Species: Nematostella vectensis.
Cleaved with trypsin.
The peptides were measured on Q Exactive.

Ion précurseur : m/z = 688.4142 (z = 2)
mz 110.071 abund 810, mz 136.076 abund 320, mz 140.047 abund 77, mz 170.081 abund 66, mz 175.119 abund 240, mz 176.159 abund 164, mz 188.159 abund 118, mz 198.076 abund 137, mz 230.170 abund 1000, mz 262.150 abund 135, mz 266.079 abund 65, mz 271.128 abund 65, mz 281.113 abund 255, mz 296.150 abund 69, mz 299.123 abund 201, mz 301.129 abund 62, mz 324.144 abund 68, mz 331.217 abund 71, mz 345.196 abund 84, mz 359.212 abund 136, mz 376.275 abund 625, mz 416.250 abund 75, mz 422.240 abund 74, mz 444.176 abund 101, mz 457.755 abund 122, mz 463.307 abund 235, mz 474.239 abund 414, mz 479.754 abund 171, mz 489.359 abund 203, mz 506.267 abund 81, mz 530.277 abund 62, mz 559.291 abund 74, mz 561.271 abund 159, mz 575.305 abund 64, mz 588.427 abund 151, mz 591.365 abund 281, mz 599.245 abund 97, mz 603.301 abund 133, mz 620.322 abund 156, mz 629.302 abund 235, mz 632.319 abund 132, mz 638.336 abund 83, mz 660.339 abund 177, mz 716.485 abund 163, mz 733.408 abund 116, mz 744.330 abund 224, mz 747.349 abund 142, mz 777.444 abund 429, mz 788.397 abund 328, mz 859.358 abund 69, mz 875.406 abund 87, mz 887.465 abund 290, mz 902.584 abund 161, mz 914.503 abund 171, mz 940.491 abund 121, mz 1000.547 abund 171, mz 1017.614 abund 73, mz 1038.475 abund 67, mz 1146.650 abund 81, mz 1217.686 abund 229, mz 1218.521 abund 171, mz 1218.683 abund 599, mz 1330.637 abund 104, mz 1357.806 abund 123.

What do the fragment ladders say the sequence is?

Converting the precursor at m/z 688.4142 (2+) to neutral mass gives 1374.814 Da.

y ions, from the C-terminus, starting at water plus a proton (19.018):
y1 376.275: +357.257 = K(+229.16)
y2 489.359: +113.084 = L/I
y3 588.427: +99.068 = V
y4 716.485: +128.058 = Q
y 902.584: +186.099 = possibly W, or S + V (order not shown)
y 1017.614: +115.030 = D
From the last y ion to the whole peptide (MH+): 358.21 = E with the terminal +229.16

Starting from a proton (1.007), the b series reads from the N-terminus:
b1 359.212: +358.205 = E with the terminal +229.16
b2 474.239: +115.027 = D
b3 561.271: +87.032 = S
b4 660.339: +99.068 = V
b5 788.397: +128.058 = Q
b6 887.465: +99.068 = V
b7 1000.547: +113.082 = L/I
Subtract the last b ion from the whole peptide (MH+, less water): 357.26 = K(+229.16)

[TMT6plex]-EDSVQVIK[TMT6plex] is the matched peptide, and its calculated mass is 1374.812 Da. Caveat: nothing in these steps tells L from I.

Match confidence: 99%
Explained peaks: y1+ = 376.28; y2+ = 489.36; y3+ = 588.43; y4+ = 716.49; y6+ = 902.58; y7+ = 1017.61; b1+ = 359.21; b2+ = 474.24; b3+ = 561.27; b4+ = 660.34; b5+ = 788.40; b6+ = 887.47; b7+ = 1000.55; a1+ = 331.22; cleaved tag = 230.17